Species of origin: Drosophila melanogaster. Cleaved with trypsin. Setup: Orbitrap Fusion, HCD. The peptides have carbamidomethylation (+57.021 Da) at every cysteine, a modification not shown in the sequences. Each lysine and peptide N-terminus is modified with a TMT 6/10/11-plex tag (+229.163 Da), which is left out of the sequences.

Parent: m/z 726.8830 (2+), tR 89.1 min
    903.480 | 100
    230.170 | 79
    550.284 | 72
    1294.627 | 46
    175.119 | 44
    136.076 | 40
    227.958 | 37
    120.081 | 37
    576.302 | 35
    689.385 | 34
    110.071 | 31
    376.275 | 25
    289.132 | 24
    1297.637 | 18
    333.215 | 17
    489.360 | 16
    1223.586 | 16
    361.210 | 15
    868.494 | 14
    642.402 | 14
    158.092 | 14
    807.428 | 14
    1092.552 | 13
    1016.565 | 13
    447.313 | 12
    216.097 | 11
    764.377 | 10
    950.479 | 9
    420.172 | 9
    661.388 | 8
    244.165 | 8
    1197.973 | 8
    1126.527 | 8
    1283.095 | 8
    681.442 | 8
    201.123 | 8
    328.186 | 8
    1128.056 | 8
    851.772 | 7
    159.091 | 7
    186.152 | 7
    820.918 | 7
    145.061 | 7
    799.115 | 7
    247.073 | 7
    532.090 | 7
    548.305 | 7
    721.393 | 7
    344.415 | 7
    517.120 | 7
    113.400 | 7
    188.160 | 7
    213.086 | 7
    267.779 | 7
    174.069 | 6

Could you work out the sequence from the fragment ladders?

The precursor's neutral mass is 1451.751 Da, given m/z 726.8830 and charge 2+.

y series, C-terminal end first, starting from the mass of water plus a proton (19.018):
y1 175.119: +156.101 = R
y? 550.284: +375.165 = a gap, left open
y? 764.377: +214.093 = a gap that fits D + V (order open)
y? 1092.552: +328.175 = a gap, left open
Delta (MH+ - last y): 360.21 = M with the terminal +229.16

Start at 1.007 (a proton) and follow the b series from the N-terminus:
b1 361.210: +360.203 = M with the terminal +229.16
b3 576.302: +215.092 = a gap that fits N + T, or Q + S (order open)
b4 689.385: +113.083 = L/I
b6 903.480: +214.095 = a gap that fits D + V (order open)
b7 1016.565: +113.085 = L/I
Final b -> MH+ less water: 418.18 = a gap, left open

Joining the ladders at b 1016.565 and y 175.119: 262.08 = a gap that fits D + F, or D + M(+15.99), or M + M (order open)

Together the steps give M[215.092 Da]L[214.095 Da]L[262.08 Da]R, with each open stretch written as its mass. L is written for L/I.

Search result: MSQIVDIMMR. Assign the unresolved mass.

SQ weighs 215.091, for the gap of 215.092.
VD weighs 214.095, for the gap of 214.095.
MM weighs 262.081, for the gap of 262.08.
Calculated mass 1451.750 Da; observed 1451.751 Da.

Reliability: very high, 99%
Peak identities:
158.09,y1-NH3
175.12,y1
216.10,SQ internal
230.17,whole tag
289.13,y2-NH3
328.19,IVD internal
333.22,a1
361.21,b1
420.17,y3-NH3
548.31,a3
550.28,y4
576.30,b3
661.39,a4
689.39,b4
764.38,y6
903.48,b6
1016.57,b7
1092.55,y9